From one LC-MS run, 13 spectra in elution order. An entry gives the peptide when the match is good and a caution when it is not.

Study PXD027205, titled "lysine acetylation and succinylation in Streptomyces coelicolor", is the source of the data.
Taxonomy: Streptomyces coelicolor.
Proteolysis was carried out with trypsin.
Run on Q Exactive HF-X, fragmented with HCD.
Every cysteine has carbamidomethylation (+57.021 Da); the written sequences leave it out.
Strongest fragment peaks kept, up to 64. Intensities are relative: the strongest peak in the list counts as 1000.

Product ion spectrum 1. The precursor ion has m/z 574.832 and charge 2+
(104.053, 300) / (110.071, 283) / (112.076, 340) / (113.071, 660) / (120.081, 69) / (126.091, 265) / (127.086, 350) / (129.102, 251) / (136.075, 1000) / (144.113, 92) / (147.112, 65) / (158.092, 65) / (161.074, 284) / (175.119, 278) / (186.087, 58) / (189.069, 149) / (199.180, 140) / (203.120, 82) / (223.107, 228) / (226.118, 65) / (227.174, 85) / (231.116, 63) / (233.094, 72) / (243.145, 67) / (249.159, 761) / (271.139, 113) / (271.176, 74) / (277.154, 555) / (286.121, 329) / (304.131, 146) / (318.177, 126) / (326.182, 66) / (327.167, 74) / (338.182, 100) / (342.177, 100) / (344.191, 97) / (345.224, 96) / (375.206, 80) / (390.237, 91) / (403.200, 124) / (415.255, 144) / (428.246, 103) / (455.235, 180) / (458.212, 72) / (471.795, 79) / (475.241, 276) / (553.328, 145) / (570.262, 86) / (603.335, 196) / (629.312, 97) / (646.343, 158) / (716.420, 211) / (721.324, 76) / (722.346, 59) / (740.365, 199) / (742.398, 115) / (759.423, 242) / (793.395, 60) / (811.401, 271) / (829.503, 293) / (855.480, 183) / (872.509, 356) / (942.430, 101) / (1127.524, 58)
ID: YLLLK(+43.01)HYR
Probability: 90%
PTMs: carbamylation on K5 | Chemical formula: C55H85N15O12 | Protein: YCII-related domain-containing protein (SCO4453, Q9KZX3) | Observed mass: 1147.649 Da
Peak assignments:
ion	m/z
imm. H	110.071
imm. Y	136.075
y1-NH3	158.092
y1	175.119
a2	249.159
b2	277.154
y2	338.182
b3	390.237
y6-NH3^2+	428.246
y3-NH3	458.212
y3	475.241
y4-NH3	629.312
y4	646.343
y5-NH3	742.398
y5	759.423
y6-NH3	855.480
y6	872.509

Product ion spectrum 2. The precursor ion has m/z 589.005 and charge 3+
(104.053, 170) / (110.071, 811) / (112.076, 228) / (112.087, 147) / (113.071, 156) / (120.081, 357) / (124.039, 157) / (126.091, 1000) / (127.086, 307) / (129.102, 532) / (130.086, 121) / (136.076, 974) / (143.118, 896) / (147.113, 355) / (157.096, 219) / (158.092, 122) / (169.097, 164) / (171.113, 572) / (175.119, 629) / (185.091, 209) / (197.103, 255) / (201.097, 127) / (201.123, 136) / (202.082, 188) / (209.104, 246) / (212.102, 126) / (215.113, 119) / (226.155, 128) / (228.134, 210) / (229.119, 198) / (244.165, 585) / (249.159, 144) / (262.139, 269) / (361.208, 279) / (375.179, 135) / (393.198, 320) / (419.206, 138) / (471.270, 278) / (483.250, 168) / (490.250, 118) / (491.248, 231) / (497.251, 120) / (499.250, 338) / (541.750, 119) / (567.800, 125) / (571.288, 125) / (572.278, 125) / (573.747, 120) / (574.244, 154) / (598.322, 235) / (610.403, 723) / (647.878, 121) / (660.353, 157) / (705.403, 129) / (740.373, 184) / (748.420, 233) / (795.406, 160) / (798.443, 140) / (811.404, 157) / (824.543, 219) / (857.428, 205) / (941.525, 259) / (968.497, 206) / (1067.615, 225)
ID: GLVSNAK(+27.99)NETIPRPIK
Probability: 40%
Runners-up: another sequence or form (60%)
Observed mass: 1763.993 Da
Peak assignments:
ion	m/z
imm. R-NH3	112.087
y1-H2O	129.102
y1-NH3	130.086
a2	143.118
y1	147.113
b2	171.113
y5	610.403
y11^2+	647.878
y13^2+	748.420
b8-NH3	795.406
y9	1067.615

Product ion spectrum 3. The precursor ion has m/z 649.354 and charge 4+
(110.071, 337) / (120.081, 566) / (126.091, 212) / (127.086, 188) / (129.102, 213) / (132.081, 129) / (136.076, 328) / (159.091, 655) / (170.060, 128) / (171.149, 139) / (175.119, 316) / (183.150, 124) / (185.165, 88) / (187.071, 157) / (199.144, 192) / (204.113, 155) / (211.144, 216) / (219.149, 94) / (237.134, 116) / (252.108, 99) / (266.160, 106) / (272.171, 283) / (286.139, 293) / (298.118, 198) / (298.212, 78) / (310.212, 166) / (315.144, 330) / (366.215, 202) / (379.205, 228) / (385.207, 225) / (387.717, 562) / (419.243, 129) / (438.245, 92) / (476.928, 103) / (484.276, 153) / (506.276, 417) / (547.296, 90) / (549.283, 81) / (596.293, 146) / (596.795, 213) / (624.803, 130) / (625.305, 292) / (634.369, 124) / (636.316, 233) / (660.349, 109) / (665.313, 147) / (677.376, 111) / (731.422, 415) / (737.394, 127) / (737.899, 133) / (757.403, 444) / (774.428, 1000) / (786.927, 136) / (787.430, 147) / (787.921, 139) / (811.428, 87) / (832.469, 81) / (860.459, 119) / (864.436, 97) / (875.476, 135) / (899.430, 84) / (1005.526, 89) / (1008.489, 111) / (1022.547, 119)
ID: WQVHNPHHKPLVVFTPK(+43.01)SMLR
Probability: 90%
PTMs: carbamylation on K17 | Chemical formula: C120H184N36O27S | Protein: Multifunctional 2-oxoglutarate metabolism enzyme (SCO5281, Q9FBR4) | Observed mass: 2593.387 Da
Peak assignments:
ion	m/z
imm. H	110.071
imm. F	120.081
imm. W	159.091
int. VV-CO	171.149
y1	175.119
int. PL-CO	183.150
int. VV	199.144
int. PL	211.144
int. VH	237.134
int. HN	252.108
int. HK	266.160
b2-NH3	298.118
int. PLV	310.212
b2	315.144
y6-NH3^2+	379.205
y6^2+	387.717
y3	419.243
y7^2+	438.245
y4	506.276
y5-NH3	660.349
b5	665.313
y5	677.376
b12^2+	737.394
b12^2+ M+1	737.899
y6-NH3	757.403
y6	774.428
b13^2+	786.927
b13^2+ M+1	787.430
b14^2+	860.459
y7	875.476
b7	899.430
y8-NH3	1005.526
y8	1022.547

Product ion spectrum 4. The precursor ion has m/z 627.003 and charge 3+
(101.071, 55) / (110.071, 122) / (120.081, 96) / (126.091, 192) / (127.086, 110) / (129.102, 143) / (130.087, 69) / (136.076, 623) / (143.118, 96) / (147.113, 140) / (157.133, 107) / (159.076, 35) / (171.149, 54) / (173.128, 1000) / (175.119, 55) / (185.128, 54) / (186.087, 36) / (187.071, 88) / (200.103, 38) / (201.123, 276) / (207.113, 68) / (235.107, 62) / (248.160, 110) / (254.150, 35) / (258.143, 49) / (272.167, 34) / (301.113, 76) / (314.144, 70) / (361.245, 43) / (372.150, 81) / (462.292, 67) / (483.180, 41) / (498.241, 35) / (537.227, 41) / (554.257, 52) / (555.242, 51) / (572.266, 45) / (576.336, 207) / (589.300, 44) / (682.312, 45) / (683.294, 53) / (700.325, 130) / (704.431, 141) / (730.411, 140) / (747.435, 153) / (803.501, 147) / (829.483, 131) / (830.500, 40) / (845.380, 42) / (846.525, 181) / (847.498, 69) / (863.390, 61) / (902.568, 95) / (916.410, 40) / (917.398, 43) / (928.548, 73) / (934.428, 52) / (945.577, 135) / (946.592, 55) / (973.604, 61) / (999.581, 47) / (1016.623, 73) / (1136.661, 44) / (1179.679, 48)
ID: SLGENAQYAVVK(+43.01)NTLTK
Probability: 90%
PTMs: carbamylation on K12 | Chemical formula: C81H135N23O28 | Protein: Large ribosomal subunit protein uL10 (rplJ, P41103) | Observed mass: 1877.987 Da
Peak assignments:
ion	m/z
imm. Q	101.071
y1-H2O	129.102
y1-NH3	130.087
imm. Y	136.076
y1	147.113
int. GE-CO	159.076
a2	173.128
int. NA	186.087
int. GE	187.071
int. AQ	200.103
b2	201.123
int. YA-CO	207.113
int. YA	235.107
y2	248.160
b3	258.143
int. GEN	301.113
int. NAQ	314.144
y3	361.245
int. GENA	372.150
y4	462.292
b6-H2O	554.257
b6-NH3	555.242
b6	572.266
y5	576.336
b7-H2O	682.312
b7-NH3	683.294
b7	700.325
y6-NH3	730.411
y6	747.435
y7-NH3	829.483
b8-H2O	845.380
b8	863.390
b9-H2O	916.410
b9-NH3	917.398
y8-NH3	928.548
b9	934.428
y8	945.577
y9-NH3	999.581
y10	1179.679

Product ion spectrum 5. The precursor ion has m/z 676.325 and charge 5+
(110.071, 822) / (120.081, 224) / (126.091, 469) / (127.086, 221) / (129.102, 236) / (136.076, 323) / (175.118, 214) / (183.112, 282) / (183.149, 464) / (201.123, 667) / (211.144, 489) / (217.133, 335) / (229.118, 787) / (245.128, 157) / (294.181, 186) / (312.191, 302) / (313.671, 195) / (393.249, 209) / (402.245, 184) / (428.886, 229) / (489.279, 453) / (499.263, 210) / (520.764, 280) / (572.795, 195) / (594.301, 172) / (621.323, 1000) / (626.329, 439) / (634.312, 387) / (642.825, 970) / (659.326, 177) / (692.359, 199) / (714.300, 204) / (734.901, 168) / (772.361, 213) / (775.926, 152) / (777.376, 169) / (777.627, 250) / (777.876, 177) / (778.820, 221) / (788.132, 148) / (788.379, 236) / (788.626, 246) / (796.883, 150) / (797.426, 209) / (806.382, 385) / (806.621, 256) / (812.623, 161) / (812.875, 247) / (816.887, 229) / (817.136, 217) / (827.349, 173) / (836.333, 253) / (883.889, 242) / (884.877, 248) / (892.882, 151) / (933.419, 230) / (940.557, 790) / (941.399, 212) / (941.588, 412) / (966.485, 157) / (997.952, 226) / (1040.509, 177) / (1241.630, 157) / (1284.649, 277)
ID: IDTGM(+15.99)FHVNDGTVHDEPIVPFGGEK(+43.01)HSGLGR
Probability: 30%
Runners-up: another sequence or form (70%)
Observed mass: 3376.589 Da
Peak assignments:
ion	m/z
imm. H	110.071
imm. F	120.081
y1	175.118
int. PI-CO	183.149
a2	201.123
int. PI	211.144
int. PF-CO	217.133
b2	229.118
int. PF	245.128
y6^2+	313.671
y4	402.245
y12^3+	428.886
y5	489.279
y10^2+	520.764
y11^2+	594.301
y6	626.329
y12-NH3^2+	634.312
y12^2+	642.825
y13^2+	692.359
y7	797.426
b16-H2O^2+	883.889
b16^2+	892.882
b17^2+	941.399
y9-NH3	966.485
b18^2+	997.952
y10	1040.509
y12	1284.649

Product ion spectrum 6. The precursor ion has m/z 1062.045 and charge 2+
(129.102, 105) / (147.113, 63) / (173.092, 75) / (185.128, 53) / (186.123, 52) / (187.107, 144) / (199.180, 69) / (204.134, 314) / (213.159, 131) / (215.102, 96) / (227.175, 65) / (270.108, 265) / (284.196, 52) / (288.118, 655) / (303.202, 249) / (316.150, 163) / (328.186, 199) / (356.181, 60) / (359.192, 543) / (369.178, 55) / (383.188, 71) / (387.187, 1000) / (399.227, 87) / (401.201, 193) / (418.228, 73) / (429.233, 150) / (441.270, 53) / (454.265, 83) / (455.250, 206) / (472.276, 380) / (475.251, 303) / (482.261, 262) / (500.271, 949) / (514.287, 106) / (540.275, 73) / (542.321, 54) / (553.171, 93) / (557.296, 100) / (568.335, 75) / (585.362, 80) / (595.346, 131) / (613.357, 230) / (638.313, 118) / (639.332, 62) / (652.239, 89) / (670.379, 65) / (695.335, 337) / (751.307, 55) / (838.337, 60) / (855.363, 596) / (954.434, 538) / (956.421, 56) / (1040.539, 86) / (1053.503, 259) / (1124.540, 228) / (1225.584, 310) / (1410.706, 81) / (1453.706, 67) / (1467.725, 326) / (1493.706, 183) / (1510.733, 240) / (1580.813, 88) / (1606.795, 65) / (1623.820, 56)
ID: ATDVLIGGK(+43.01)TAVVCGYGDVGK
Probability: 90%
PTMs: carbamylation on K9 | Chemical formula: C91H151N25O31S | Protein: Adenosylhomocysteinase (ahcY, Q9KZM1) | Observed mass: 2122.075 Da
Peak assignments:
ion	m/z
y1-H2O	129.102
y1	147.113
b2	173.092
y2-H2O	186.123
y2-NH3	187.107
int. LI-CO	199.180
y2	204.134
int. VL	213.159
int. DV	215.102
int. LI	227.175
b3-H2O	270.108
int. LIG	284.196
b3	288.118
y3	303.202
int. TDV	316.150
int. DVL	328.186
a4	359.192
b4-H2O	369.178
b4	387.187
y4-NH3	401.201
y4	418.228
int. TDVL	429.233
int. DVLI	441.270
a5	472.276
y5	475.251
b5-H2O	482.261
b5	500.271
a6	585.362
b6-H2O	595.346
b6	613.357
y6	638.313
b7	670.379
y7	695.335
y8-NH3	838.337
y8	855.363
y9	954.434
y10	1053.503
y11	1124.540
y12	1225.584
y14	1453.706
y15-NH3	1493.706
y15	1510.733
y16-NH3	1606.795
y16	1623.820

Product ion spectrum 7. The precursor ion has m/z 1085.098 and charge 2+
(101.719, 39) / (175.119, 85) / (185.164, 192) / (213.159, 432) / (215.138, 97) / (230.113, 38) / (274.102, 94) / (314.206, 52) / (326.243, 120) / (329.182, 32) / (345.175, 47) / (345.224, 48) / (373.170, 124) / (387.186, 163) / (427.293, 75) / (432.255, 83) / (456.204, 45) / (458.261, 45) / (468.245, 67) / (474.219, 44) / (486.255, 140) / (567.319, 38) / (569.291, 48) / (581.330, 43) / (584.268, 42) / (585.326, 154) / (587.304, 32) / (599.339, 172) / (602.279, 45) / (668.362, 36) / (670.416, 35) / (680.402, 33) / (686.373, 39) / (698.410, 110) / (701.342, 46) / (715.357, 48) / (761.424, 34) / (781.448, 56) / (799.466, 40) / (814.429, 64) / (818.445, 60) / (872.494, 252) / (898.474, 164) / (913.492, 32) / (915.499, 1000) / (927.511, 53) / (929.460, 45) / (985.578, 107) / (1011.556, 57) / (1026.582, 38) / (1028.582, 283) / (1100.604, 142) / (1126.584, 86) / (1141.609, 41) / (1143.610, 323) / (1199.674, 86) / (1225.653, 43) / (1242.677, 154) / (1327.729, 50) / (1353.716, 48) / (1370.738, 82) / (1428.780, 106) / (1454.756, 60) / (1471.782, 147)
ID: IVITGDVTQVDLPGGTK(+43.01)SGLR
Probability: 85%
Runners-up: another sequence or form (15%)
PTMs: carbamylation on K17 | Chemical formula: C93H161N27O32 | Protein: PhoH-like protein (SCO2532, Q9L2L5) | Observed mass: 2168.181 Da
Peak assignments:
ion	m/z
y1	175.119
a2	185.164
b2	213.159
int. IT	215.138
int. TQ	230.113
int. TGD	274.102
int. VIT	314.206
b3	326.243
int. VTQ	329.182
y3	345.224
int. TGDV	373.170
int. ITGD	387.186
b4	427.293
y4	432.255
b6-H2O	581.330
b6	599.339
a7	670.416
b7-H2O	680.402
b7	698.410
y7	761.424
b8-H2O	781.448
y8	818.445
y9-NH3	898.474
y9	915.499
b9	927.511
y10-NH3	1011.556
b10	1026.582
y10	1028.582
y11-NH3	1126.584
b11	1141.609
y11	1143.610
y12-NH3	1225.653
y12	1242.677
y13-NH3	1353.716
y13	1370.738
y14-NH3	1454.756
y14	1471.782

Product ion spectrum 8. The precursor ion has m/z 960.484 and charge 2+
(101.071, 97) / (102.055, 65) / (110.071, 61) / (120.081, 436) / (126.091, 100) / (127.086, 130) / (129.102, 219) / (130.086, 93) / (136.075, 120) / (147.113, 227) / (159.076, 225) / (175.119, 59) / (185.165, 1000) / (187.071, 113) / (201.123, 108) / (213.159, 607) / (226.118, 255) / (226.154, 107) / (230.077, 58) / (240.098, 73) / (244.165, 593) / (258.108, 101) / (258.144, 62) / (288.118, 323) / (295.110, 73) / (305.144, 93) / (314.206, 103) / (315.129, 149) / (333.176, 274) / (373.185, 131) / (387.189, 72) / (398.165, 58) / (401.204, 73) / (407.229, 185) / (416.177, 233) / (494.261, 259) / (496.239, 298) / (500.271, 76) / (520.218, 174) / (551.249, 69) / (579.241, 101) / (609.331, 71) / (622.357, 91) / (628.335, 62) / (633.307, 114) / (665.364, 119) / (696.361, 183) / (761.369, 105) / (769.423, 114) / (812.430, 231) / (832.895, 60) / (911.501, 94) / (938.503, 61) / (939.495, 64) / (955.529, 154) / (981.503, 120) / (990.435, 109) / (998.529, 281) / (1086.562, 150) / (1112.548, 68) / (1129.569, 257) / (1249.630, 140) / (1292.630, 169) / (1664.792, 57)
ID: IVTGEQYMSVFK(+43.01)SYPK
Probability: 90%
PTMs: carbamylation on K12 | Chemical formula: C88H134N20O26S | Protein: Solute-binding protein (SCO6009, O50503) | Observed mass: 1918.953 Da
Peak assignments:
ion	m/z
imm. Q	101.071
imm. E	102.055
imm. F	120.081
y1-H2O	129.102
y1-NH3	130.086
imm. Y	136.075
y1	147.113
int. TG	159.076
a2	185.165
int. GE	187.071
int. VT	201.123
b2	213.159
y2-H2O	226.154
int. EQ-H2O	240.098
y2	244.165
int. EQ	258.108
int. VTG	258.144
int. TGE	288.118
int. YM	295.110
b3	314.206
int. GEQ	315.129
int. VTGE	387.189
y3	407.229
int. TGEQ	416.177
y4	494.261
b5	500.271
b6	628.335
y5	665.364
y6	812.430
y7	911.501
y8-NH3	981.503
y8	998.529
y9-NH3	1112.548
y9	1129.569
y10	1292.630

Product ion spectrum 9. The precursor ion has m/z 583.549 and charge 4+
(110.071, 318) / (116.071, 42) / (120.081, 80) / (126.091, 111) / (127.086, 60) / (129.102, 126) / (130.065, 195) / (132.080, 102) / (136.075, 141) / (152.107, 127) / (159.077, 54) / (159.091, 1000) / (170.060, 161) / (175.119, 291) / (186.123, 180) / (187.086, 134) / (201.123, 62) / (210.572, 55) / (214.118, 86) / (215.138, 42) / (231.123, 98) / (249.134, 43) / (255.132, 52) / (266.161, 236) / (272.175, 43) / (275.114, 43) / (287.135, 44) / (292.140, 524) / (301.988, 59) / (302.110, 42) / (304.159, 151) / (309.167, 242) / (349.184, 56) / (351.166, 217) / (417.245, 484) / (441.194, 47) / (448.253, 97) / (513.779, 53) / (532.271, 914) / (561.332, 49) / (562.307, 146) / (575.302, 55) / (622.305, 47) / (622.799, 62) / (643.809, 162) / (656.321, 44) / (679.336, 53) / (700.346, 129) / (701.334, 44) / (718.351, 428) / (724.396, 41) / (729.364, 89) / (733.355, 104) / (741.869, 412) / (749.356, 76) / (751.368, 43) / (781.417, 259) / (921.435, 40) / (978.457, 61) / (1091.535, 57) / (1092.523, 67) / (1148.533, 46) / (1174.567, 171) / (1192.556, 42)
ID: K(+43.01)HPDLDITEHGLTLWDLER
Probability: 40%
Runners-up: (+43.01)-KHPDLDITEHGLTLWDLER (25%); another sequence or form (35%)
These differ only in where the modification sits.
Observed mass: 2330.167 Da
Peak assignments (best match):
ion	m/z
imm. H	110.071
imm. W	159.091
y1	175.119
int. IT	215.138
y2-NH3	287.135
b2-NH3	292.140
y2	304.159
b2	309.167
y5-NH3^2+	351.166
y3	417.245
int. PDLD	441.194
y4	532.271
b11^2+	643.809
b12^2+	700.346
y5	718.351
b13-H2O^2+	741.869
b6	749.356
b9	1092.523

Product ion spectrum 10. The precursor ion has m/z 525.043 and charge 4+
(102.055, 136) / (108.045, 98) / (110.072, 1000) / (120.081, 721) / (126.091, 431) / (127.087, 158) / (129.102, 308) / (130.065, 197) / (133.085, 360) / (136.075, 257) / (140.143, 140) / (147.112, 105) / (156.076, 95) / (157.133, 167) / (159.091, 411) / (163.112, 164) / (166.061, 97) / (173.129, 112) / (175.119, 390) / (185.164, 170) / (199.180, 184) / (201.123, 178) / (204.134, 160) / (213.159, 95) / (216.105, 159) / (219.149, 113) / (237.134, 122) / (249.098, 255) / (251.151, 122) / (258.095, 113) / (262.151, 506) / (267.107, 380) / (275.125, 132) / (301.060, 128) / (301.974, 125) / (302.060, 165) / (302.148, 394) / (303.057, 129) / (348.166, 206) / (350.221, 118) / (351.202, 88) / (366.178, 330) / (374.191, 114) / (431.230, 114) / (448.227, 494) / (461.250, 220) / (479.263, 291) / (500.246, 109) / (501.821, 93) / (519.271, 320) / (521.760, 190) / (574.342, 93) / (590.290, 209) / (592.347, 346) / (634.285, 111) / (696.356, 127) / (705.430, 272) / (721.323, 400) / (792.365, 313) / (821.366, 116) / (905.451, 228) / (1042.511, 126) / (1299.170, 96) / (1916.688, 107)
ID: EHVLLLLVHHIASDAWSR picked at isotope +1
Probability: 99%
PTMs: none | Chemical formula: C96H150N28O25 | Observed mass: 2096.143 Da (M+1 peak)
Peak assignments:
ion	m/z
a1	102.055
imm. H	110.072
imm. W	159.091
y1	175.119
int. VL-CO	185.164
int. VL	213.159
y3-NH3^2+	216.105
int. HV	237.134
b2-H2O	249.098
int. HI	251.151
y2	262.151
b2	267.107
int. HH	275.125
b3-H2O	348.166
int. HVL	350.221
b3	366.178
int. VHH	374.191
y3	448.227
b4-H2O	461.250
b4	479.263
y4	519.271
y9^2+	521.760
b5-H2O	574.342
y10^2+	590.290
b5	592.347
y5	634.285
y12^2+	696.356
b6	705.430
y6	721.323
y7	792.365
y8	905.451
y9	1042.511

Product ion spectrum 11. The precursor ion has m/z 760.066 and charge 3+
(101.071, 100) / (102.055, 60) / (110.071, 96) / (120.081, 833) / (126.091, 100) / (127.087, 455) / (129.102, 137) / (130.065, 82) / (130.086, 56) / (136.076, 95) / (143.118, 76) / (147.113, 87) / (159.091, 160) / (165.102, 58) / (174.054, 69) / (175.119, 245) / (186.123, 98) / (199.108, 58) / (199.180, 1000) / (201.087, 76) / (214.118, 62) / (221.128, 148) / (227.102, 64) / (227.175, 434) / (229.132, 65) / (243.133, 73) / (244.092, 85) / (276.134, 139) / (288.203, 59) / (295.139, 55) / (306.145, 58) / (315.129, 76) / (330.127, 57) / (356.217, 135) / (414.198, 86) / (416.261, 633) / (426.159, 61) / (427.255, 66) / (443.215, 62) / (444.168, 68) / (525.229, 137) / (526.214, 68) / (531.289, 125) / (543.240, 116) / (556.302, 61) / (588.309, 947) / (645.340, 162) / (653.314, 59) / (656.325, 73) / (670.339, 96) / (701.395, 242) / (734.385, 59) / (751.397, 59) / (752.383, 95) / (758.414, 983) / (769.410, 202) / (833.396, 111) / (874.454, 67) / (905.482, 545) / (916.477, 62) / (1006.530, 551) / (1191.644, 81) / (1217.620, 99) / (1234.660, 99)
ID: LIEAENVFQGK(+42.01)TFGIGDGALR picked at isotope +1
Probability: 98%
PTMs: acetylation on K11 | Chemical formula: C102H161N27O32 | Protein: Phosphoglycerate mutase (SCO4470, Q9F2R9) | Observed mass: 2277.176 Da (M+1 peak)
Peak assignments:
ion	m/z
imm. Q	101.071
imm. E	102.055
imm. F	120.081
imm. K(ac)-NH3	126.091
imm. K(ac)	143.118
y1	175.119
int. NV-CO	186.123
a2	199.180
int. EA	201.087
int. NV	214.118
b2	227.175
int. IE	243.133
int. EN	244.092
int. FQ	276.134
y2	288.203
int. TFG	306.145
int. AEN	315.129
int. EAE	330.127
b3	356.217
int. AENV	414.198
y4	416.261
b4	427.255
int. IEAE	443.215
y5	531.289
b5	556.302
y6	588.309
b6-NH3	653.314
b6	670.339
y7	701.395
b7-H2O	751.397
b7-NH3	752.383
y8	758.414
b7	769.410
y9	905.482
b8	916.477
y10	1006.530

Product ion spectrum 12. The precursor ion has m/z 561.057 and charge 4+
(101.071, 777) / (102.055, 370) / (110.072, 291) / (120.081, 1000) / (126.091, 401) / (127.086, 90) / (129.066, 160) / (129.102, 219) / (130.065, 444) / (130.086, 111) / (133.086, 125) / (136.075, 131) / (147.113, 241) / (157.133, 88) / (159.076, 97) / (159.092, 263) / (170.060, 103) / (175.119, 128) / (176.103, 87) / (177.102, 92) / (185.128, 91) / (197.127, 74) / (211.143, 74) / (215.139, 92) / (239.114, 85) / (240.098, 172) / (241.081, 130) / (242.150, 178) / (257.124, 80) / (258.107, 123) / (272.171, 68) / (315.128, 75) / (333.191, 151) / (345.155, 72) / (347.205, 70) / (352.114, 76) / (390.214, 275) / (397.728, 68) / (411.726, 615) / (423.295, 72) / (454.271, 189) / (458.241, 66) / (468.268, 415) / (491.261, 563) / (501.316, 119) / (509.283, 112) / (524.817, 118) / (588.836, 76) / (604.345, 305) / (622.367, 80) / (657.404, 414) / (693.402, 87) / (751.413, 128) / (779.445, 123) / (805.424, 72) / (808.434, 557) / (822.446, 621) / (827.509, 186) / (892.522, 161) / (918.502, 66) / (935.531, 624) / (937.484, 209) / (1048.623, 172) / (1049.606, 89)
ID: IK(+43.01)SHIAEILQQEGFITGWK
Probability: 80%
Runners-up: (+43.01)-IKSHIAEILQQEGFITGWK (10%)
These differ only in where the modification sits.
Protein: Small ribosomal subunit protein uS8 (rpsH, P49399) | Observed mass: 2240.199 Da
Peak assignments (best match):
ion	m/z
imm. Q	101.071
imm. E	102.055
imm. H	110.072
imm. F	120.081
y1-H2O	129.102
y1-NH3	130.086
y1	147.113
int. IA-CO	157.133
int. TG	159.076
imm. W	159.092
int. IA	185.128
int. IT-H2O	197.127
int. IT	215.139
int. QE-H2O	240.098
int. LQ	242.150
int. QQ	257.124
int. QE	258.107
int. QEG	315.128
y2	333.191
int. TGW	345.155
b6^2+	347.205
y3	390.214
b7^2+	411.726
int. ITGW	458.241
b8^2+	468.268
y4	491.261
b4	509.283
b10^2+	588.836
y5	604.345
b5	622.367
b6	693.402
y6	751.413
b7-NH3	805.424
y7	808.434
b7	822.446
b8-NH3	918.502
b8	935.531
y8	937.484
b9	1048.623

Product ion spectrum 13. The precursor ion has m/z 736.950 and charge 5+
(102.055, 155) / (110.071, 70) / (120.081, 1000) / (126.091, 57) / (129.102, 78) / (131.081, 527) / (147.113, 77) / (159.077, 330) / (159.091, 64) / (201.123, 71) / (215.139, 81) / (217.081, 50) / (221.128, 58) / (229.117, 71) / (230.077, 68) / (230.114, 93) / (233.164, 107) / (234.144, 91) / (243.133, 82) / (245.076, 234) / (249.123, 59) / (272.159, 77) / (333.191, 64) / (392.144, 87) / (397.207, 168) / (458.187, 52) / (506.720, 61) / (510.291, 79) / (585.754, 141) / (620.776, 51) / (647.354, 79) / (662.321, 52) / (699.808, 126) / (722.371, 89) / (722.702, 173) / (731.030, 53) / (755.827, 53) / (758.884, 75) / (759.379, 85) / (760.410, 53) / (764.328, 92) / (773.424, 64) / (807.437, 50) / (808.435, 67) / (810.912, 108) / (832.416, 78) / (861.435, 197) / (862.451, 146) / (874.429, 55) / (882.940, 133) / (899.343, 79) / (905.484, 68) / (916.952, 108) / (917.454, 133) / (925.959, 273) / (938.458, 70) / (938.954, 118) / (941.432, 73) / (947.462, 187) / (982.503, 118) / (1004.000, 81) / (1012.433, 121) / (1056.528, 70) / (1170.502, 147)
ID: SALTEHSSQGGDIDEFIETFTMEHISK(+43.01)HLYSK
Probability: 85%
Runners-up: another sequence or form (15%)
PTMs: carbamylation on K27 | Chemical formula: C160H242N42O56S | Protein: Isoprenyl transferase 2 (uppS2, Q9XA06) | Observed mass: 3679.714 Da
Peak assignments:
ion	m/z
imm. E	102.055
imm. H	110.071
imm. F	120.081
y1-H2O	129.102
a2	131.081
y1	147.113
b2	159.077
int. IS	201.123
int. LT	215.139
int. DE-CO	217.081
int. TF-CO	221.128
int. DI	229.117
int. GGD	230.077
y2	234.144
int. IE	243.133
int. DE	245.076
int. TF	249.123
b3	272.159
int. DEF	392.144
y3	397.207
y4	510.291
b12^2+	585.754
y5	647.354
b14^2+	699.808
y12^2+	758.884
y12^2+ M+1	759.379
b15^2+	764.328
y13^2+	832.416
y14-NH3^2+	874.429
y14^2+	882.940
y7	905.484
y15-H2O^2+	938.458
y15-NH3^2+	938.954
b9	941.432
y15^2+	947.462
y16^2+	1004.000
b12	1170.502